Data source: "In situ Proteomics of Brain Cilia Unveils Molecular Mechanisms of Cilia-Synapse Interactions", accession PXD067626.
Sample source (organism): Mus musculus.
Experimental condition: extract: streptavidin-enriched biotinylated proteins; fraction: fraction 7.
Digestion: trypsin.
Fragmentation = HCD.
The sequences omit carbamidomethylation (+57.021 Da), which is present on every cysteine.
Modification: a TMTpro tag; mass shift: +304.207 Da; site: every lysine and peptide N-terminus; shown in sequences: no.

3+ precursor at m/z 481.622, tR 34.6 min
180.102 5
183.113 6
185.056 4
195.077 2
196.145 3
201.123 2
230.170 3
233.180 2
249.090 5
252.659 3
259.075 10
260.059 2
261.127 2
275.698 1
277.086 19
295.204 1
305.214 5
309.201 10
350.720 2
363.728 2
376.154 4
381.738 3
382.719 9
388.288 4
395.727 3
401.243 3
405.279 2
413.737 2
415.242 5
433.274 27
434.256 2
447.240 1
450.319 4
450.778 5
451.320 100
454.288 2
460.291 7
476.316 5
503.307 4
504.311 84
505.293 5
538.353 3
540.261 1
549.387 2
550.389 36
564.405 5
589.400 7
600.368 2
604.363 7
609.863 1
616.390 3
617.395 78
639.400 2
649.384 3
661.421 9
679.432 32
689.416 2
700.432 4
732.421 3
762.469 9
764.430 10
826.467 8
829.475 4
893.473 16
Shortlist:
1. QALM(+15.99)EVK (confidence 0.99)
Calculated monoisotopic mass: 1441.8460 Da; Matched intensity: 79%; Bonds covered: 6 of 6; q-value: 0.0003; Protein match: Hexokinase-1 (Hk1, P17710); Taxon: Mus musculus; Stretches of unproven order: none
Identified fragments:
m/z 451.320: y1+
m/z 504.311: b2+
m/z 617.395: b3+
m/z 550.389: y2+
m/z 679.432: y3+
m/z 433.274: b1+
m/z 277.086: M(+15.99)E internal
m/z 893.473: b5+
m/z 764.430: b4+
m/z 259.075: M(+15.99)E-H2O internal
m/z 661.421: y3-H2O+
m/z 762.469: y4-CH4SO+
m/z 826.467: y4+
m/z 589.400: a3+
m/z 460.291: precursor-CH4SO+++
m/z 476.316: a2+
m/z 305.214: intact tag
m/z 249.090: M(+15.99)E-CO internal
m/z 700.432: b4-CH4SO+
m/z 829.475: b5-CH4SO+
m/z 376.154: M(+15.99)EV internal
m/z 381.738: y4-CH4SO++
m/z 261.127: LM(+15.99) internal
m/z 413.737: y4++
m/z 600.368: b3-NH3+
m/z 405.279: a1+
m/z 275.698: y2++